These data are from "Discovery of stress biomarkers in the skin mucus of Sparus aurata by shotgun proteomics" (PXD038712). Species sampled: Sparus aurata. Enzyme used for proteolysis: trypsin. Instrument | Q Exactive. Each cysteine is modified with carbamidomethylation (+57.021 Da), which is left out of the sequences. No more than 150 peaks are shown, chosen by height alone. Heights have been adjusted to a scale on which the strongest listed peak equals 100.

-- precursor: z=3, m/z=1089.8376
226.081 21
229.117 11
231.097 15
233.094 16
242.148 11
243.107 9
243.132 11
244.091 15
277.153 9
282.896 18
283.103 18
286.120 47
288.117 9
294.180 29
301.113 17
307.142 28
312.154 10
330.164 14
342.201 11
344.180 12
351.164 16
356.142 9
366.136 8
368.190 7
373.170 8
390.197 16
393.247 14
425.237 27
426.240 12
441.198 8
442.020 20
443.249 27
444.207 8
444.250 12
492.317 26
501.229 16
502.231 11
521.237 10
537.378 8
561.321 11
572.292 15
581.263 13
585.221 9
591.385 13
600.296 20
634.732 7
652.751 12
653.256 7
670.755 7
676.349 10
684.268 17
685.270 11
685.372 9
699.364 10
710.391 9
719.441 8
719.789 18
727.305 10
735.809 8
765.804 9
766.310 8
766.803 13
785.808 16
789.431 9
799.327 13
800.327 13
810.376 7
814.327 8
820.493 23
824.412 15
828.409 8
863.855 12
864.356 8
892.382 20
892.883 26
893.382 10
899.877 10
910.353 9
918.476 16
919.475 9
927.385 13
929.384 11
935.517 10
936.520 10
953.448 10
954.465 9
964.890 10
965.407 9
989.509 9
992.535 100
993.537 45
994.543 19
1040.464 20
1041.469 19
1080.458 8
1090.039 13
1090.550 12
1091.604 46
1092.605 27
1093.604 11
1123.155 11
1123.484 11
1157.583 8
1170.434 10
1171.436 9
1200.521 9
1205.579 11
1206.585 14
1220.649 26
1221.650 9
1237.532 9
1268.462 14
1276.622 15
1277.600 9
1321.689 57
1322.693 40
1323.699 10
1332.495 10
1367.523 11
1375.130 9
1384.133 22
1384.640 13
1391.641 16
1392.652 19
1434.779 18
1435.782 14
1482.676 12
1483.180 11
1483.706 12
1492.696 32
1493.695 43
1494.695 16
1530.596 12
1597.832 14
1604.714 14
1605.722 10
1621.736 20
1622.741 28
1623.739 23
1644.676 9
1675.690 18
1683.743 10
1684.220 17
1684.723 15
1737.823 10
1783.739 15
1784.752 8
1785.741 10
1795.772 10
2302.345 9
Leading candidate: MTAPTPEEMGHCDNVYLTEVGDTQVVVFK (confidence 0.99)
Mods: only the fixed ones
Calculated mass: 3266.4934 Da
Intensity explained: 36%
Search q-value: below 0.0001
From protein: T-complex protein 1 subunit theta (CCT8, A0A671WRU4)
Observed mass: 3266.491 Da
Order taken from the database: M1-T2, P4-V15, F28-K29
Peak assignments:
- 233.094: b2
- 277.153: y2-NH3
- 286.120: b3-H2O
- 294.180: y2
- 312.154: int TEV-H2O
- 330.164: int TEV
- 344.180: int LTE
- 356.142: int PEE
- 373.170: int VGDT
- 393.247: y3
- 443.249: int LTEV
- 444.207: int DTQV
- 444.250: int LTEV 13C
- 492.317: y4
- 581.263: b6-H2O
- 591.385: y5
- 719.441: y6
- 820.493: y7
- 918.476: y8-NH3
- 919.475: y8-NH3 13C
- 935.517: y8
- 936.520: y8 13C
- 964.890: b17-H2O^2
- 992.535: y9
- 993.537: y9 13C
- 994.543: y9 13C2
- 1091.604: y10
- 1092.605: y10 13C
- 1093.604: y10 13C2
- 1220.649: y11
- 1221.650: y11 13C
- 1321.689: y12
- 1322.693: y12 13C
- 1323.699: y12 13C2
- 1375.130: y24-NH3^2
- 1434.779: y13
- 1435.782: y13 13C
- 1482.676: y26^2
- 1483.180: y26^2 13C
- 1597.832: y14